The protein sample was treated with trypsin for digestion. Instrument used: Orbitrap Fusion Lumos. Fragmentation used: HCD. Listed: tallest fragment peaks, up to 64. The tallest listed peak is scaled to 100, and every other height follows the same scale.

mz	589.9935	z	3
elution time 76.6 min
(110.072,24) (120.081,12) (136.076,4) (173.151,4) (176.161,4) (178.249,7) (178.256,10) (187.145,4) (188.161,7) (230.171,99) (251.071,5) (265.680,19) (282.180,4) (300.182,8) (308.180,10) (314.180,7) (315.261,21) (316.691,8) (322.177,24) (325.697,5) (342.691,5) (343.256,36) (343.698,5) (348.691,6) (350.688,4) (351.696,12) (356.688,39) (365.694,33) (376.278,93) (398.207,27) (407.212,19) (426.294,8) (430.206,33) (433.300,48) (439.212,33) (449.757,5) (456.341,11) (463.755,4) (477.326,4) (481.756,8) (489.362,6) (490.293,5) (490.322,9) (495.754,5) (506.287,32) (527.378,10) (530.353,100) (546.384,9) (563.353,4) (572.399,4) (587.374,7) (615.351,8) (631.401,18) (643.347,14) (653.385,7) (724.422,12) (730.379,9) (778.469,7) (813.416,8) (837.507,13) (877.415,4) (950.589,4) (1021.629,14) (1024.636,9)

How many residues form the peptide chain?
It contains 11 residues.

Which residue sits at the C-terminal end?
Lysine, K.

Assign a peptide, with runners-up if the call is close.
[TMT6plex]-LM[Dioxidation]HSM[Oxidation]LFTPGK[TMT6plex]
Certainty: 90%

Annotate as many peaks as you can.
110.072: imm(H); 120.081: imm(F); 230.171: tag ion; 265.680: y3++; 315.261: a1; 322.177: b3++; 343.256: b1; 356.688: b4-H2O++; 365.694: b4++; 376.278: y1; 430.206: b5-H2O++; 433.300: y2; 439.212: b5++; 495.754: b6++; 506.287: b2; 530.353: y3; 615.351: a3; 631.401: y4; 643.347: b3; 730.379: b4; 778.469: y5; 813.416: b5-CH4SO; 877.415: b5

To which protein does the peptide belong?
Methylenetetrahydrofolate reductase (Dhaf_0077, B8FY41), residues 367 to 377.

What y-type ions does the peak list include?
y1, y2, y3, y4 and y5.

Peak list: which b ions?
b1, b2, b3, b4, b5 and b6.